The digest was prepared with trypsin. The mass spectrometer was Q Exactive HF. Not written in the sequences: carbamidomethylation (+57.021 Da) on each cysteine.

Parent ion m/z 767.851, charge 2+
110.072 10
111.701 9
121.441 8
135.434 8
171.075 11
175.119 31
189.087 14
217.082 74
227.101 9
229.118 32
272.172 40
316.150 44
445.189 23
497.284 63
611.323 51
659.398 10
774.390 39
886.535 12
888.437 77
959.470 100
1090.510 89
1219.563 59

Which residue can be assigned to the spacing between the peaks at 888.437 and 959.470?
Observed 71.033, residue mass 71.037, matched to alanine (A).

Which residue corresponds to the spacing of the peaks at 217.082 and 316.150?
The gap is 99.068, which matches valine (V), residue mass 99.068.

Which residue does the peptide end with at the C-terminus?
Arginine (R)

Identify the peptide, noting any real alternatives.
TDVEMANYNPQPR
Probability: 99%

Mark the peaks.
y8 959.470 | y9 1090.510 | y7 888.437 | b2 217.082 | y4 497.284 | y10 1219.563 | y5 611.323 | b3 316.150 | y2 272.172 | y6 774.390 | int(VE) 229.118 | y1 175.119 | b4 445.189 | a2 189.087

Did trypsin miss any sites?
There are none.